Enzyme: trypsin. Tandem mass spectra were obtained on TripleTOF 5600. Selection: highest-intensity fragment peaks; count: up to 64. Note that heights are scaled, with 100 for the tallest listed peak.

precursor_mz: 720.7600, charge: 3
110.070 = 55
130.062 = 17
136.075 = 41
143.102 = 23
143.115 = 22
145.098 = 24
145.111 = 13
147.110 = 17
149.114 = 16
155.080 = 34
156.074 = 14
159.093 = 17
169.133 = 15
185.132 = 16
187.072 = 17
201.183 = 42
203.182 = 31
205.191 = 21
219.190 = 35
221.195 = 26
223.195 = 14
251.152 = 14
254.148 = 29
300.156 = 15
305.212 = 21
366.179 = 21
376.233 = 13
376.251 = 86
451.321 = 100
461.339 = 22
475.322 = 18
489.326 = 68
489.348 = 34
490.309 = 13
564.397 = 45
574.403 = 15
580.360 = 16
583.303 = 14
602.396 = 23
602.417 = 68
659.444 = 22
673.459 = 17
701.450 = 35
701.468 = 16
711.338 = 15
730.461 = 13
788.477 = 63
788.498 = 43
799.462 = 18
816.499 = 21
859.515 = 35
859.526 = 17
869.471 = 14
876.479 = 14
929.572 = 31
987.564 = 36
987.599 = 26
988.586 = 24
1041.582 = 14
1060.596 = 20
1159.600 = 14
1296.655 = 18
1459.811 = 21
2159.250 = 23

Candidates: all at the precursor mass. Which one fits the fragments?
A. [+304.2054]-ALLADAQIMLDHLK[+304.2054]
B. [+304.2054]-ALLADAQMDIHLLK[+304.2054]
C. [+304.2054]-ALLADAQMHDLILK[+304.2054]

Which one? A, [+304.2054]-ALLADAQIMLDHLK[+304.2054].

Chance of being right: 99%
Annotated peaks: 451.321 y1 +K[+304.2054]; 564.397 y2 +L; 701.468 y3 +H; 816.499 y4 +D; 929.572 y5 +L; 1060.596 y6 +M; 376.251 b1 +[+304.2054]-A; 489.326 b2 +L; 602.417 b3 +L; 673.459 b4 +A; 788.477 b5 +D; 859.515 b6 +A; 987.564 b7 +Q; 1459.811 b11; 799.462 y4-NH3; 461.339 a2; 187.072 AD internal; 251.152 HL internal; 300.156 LAD internal; 366.179 LDH internal; 110.070 imm H; 305.212 intact tag